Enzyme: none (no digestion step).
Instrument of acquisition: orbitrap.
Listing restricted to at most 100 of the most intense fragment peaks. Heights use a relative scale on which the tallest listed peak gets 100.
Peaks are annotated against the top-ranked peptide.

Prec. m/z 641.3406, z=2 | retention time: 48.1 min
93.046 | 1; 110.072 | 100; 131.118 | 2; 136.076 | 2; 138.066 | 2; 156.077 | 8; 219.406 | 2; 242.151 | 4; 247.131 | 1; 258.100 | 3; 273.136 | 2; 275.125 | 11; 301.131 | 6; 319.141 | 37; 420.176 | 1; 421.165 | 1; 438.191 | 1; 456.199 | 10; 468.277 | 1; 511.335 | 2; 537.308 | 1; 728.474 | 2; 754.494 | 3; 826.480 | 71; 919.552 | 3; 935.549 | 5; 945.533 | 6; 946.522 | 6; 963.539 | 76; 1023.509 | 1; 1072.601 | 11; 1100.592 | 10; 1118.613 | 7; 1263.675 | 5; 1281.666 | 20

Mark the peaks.
y2+ +HY = 319.14, y3+ +H = 456.20, b2+ +IQ = 242.15, b4+ +LR = 511.34, b7+ +ISD = 826.48, b8+ +H = 963.54, b9+ +H = 1100.59, y2-H2O+ = 301.13, y3-H2O+ = 438.19, y8-NH3+ = 1023.51, b8-H2O+ = 945.53, a8+ = 935.55, a9+ = 1072.60, prec+ = 1281.67, internal HH-CO = 247.13, internal HH = 275.13, imm H = 110.07, imm Y = 136.08

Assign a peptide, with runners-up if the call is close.
IQLRISDHHY
Probability correct: 99%

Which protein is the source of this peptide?
Interleukin-1 beta (IL1B, P01584), residues 48 to 57.